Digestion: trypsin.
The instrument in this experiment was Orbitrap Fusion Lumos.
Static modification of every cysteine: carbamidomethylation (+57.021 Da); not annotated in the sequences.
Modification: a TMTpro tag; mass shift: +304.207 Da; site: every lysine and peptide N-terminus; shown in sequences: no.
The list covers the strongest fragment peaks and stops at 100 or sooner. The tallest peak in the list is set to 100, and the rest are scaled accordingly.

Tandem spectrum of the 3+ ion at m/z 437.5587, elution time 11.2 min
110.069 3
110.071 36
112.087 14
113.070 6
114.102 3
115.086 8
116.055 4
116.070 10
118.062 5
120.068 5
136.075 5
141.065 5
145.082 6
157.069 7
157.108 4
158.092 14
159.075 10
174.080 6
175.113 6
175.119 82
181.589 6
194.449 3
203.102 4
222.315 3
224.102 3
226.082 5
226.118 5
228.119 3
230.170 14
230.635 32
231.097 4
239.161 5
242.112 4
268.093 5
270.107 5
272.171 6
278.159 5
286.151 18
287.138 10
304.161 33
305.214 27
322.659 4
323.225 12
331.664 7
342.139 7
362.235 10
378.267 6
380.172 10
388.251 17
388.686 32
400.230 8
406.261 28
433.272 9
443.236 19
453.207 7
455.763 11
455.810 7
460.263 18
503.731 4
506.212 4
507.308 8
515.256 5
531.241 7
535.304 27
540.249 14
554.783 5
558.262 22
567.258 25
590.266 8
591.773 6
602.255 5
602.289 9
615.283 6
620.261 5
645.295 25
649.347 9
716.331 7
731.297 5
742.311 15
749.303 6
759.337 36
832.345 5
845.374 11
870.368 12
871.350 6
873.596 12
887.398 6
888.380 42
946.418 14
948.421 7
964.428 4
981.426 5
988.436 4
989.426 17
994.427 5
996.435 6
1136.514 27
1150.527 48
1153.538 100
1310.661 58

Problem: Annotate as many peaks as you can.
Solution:
175.119  y1 +R
304.161  y2 +E
460.263  y3 +R
230.635  y3++
331.664  y5++ +SD
388.686  y6++ +N
453.207  y7++ +E
406.261  b1 +T
535.304  b2 +E
649.347  b3 +N
157.108  y1-H2O
158.092  y1-NH3
286.151  y2-H2O
287.138  y2-NH3
443.236  y3-NH3
558.262  y4-NH3
645.295  y5-NH3
322.659  y5-H2O++
759.337  y6-NH3
380.172  y6-NH3++
887.398  y7-H2O
888.380  y7-NH3
378.267  a1
507.308  a2
1310.661  parent
112.087  imm. R-NH3
305.214  cleaved tag

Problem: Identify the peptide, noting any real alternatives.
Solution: TENSDRER
Assignment confidence: 0.99

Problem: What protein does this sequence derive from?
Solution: Ras GTPase-activating-like protein IQGAP1 (Iqgap1, Q9JKF1), residues 277 to 284; number of other genes with the same peptide: 1.